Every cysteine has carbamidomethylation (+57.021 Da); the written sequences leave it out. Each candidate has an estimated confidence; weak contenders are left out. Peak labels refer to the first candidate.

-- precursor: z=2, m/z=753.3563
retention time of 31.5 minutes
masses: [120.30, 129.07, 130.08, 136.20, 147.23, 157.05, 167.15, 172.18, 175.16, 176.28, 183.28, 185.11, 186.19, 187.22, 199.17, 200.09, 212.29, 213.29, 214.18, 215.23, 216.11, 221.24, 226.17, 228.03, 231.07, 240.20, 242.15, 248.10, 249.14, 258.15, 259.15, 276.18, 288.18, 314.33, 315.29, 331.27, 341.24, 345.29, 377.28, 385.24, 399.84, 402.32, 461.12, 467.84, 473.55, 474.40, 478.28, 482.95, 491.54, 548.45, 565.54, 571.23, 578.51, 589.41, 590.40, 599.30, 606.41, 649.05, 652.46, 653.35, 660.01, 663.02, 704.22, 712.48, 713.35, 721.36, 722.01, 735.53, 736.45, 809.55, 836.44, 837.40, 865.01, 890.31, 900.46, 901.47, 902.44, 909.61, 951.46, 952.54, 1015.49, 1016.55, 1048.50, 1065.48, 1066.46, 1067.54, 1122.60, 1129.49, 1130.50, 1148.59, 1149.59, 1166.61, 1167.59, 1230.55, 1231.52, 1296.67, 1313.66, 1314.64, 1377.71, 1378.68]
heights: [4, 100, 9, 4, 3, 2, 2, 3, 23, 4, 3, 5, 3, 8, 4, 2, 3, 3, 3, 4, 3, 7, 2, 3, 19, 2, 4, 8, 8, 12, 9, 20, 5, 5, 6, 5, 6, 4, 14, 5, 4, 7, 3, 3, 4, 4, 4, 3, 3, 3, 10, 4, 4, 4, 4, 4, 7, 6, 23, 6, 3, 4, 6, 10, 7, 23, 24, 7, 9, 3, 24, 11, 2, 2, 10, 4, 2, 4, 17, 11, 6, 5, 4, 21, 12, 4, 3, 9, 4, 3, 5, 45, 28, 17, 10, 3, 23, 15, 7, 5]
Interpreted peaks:
175.16  y1
288.18  y2
402.32  y3
652.46  y5
900.46  y7
1015.49  y8
1129.49  y9
565.54  y9++
1230.55  y10
1377.71  y11
276.18  b2
377.28  b3
606.41  b5
385.24  y3-NH3
258.15  b2-H2O
589.41  b5-NH3
836.44  b7-H2O
1313.66  b11-H2O
248.10  a2
736.45  y6-NH3 or b6-NH3
136.20  Imm-Y
653.35  y5 iso1
901.47  y7 iso1
1130.50  y9 iso1
1231.52  y10 iso1
1378.68  y11 iso1
Interpretation: KFTNDM(ox)TSYNLR
Probability correct: 99%
Chemical formula: C64H100N18O22S | Mass error: +0.0 ppm | Explained intensity: 32% | From protein: TonB-dependent receptor, plug (NU08_2201, A0A444VYC0) | Protein positions: 703-714 | Measured neutral mass: 1504.698 Da

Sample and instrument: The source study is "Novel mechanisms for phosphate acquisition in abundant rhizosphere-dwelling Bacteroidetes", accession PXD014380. Sample origin: Flavobacterium sp. 316. Conditions of this sample: strain: DSM2064 (UW101); treatment: phosphate replete; dose: 1.4 mM KH2PO4; medium: Minimal A medium with glucose. Digestion enzyme: trypsin. Measurements were performed with Orbitrap Fusion ETD as the instrument. Fragment tolerance: 0.5 m/z.